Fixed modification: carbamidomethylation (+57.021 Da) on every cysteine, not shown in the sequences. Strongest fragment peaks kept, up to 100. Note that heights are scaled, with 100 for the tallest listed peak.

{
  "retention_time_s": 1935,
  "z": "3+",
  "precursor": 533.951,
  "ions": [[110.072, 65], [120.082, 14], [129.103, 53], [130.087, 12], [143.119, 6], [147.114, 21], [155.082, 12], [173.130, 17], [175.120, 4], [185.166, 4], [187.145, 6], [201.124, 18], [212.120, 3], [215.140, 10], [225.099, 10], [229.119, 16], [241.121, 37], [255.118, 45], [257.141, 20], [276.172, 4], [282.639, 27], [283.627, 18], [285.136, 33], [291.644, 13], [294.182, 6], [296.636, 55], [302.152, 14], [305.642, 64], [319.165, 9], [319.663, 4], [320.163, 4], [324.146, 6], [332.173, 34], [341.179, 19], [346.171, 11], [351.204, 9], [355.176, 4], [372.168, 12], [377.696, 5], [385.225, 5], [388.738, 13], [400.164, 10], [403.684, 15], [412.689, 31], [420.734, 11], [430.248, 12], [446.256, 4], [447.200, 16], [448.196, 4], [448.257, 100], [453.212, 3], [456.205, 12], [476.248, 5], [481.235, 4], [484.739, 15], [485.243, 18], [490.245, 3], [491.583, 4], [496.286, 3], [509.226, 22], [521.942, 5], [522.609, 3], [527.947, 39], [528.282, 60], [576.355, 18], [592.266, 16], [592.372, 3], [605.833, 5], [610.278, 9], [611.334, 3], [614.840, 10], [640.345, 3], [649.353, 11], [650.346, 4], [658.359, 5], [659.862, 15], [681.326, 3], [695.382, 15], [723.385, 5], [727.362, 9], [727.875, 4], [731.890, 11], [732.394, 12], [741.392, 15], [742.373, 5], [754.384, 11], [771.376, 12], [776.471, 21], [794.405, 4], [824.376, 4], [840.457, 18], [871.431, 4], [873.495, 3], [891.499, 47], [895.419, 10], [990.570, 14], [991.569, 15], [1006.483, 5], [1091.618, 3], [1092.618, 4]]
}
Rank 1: HFSHTVDSLKPGFK
Chance of being right: 99%
Mods: none
Elemental formula: C74H110N20O20
Calculated monoisotopic mass: 1598.8205 Da
Bond coverage: 13 of 13
Neutral mass: 1598.831 Da
Order taken from the database: none
Assignments:
mz,ion
448.257,y4
110.072,imm H
305.642,b5^2
528.282,precursor-H2O^3+i
296.636,b5-H2O^2
129.103,y1-H2O
891.499,y8
255.118,b4^2
527.947,precursor-H2O^3
285.136,b2
412.689,b7^2
509.226,b4
147.114,y1
776.471,y7
257.141,a2
576.355,y5
201.124,int(TV)
173.130,int(TV-CO)
447.200,b8-H2O^2
592.266,b5-H2O
991.569,y9+i
403.684,b7-H2O^2
990.570,y9
302.152,int(PGF)
120.082,imm F
388.738,y7^2
456.205,b8^2
430.248,y4-H2O
130.087,y1-NH3
732.394,y13^2+i
155.082,int(PG)
372.168,b3
346.171,b6-H2O^2
649.353,y12-H2O^2
731.890,y13^2
614.840,y11^2
225.099,int(SH)
351.204,y3
727.362,b13^2
610.278,b5
294.182,y2
658.359,y12^2
605.833,y11-H2O^2
723.385,y13-NH3^2
1006.483,b9-H2O
1092.618,y10+i
355.176,b6^2
276.172,y2-H2O
824.376,b7
446.256,y8^2
481.235,a4
1091.618,y10
453.212,int(HTVD)
873.495,y8-H2O

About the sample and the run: Organism of origin: Homo sapiens. Fragmentation method: HCD.